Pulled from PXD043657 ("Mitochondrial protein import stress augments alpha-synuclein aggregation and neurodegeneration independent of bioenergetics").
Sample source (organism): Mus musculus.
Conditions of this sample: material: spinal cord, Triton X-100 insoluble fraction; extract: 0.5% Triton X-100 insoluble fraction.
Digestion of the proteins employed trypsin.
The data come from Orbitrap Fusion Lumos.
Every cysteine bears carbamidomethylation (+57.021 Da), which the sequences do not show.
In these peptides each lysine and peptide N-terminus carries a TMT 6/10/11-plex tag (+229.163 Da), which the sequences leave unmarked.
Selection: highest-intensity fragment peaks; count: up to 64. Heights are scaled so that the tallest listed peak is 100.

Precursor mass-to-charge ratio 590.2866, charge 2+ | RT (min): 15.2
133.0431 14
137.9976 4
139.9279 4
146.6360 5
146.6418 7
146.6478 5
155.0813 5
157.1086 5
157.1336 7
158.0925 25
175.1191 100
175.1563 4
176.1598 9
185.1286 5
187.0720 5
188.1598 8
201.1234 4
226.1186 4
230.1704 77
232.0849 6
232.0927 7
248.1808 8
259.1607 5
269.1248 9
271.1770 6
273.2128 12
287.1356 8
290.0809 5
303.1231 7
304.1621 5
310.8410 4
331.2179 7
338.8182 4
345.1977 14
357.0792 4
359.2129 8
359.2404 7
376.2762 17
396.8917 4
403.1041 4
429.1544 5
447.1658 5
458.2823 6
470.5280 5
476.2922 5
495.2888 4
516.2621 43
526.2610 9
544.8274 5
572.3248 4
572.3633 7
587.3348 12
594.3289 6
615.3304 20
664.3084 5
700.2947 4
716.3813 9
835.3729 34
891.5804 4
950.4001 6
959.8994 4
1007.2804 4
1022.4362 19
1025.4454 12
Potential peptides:
1. DGNVTCER | 99%
PTMs: only the fixed ones
Monoisotopic mass: 1178.5553 Da
Bonds covered: 6 of 7
Fragment assignments:
* 175.1191 = y1
* 230.1704 = cleaved tag
* 516.2621 = b3
* 835.3729 = y7
* 158.0925 = y1-NH3
* 615.3304 = b4
* 345.1977 = b1
* 133.0431 = immonium C(cam)
* 587.3348 = a4
* 716.3813 = b5
* 287.1356 = y2-NH3
* 447.1658 = y3-NH3
* 664.3084 = y5
* 157.1086 = y1-H2O
* 304.1621 = y2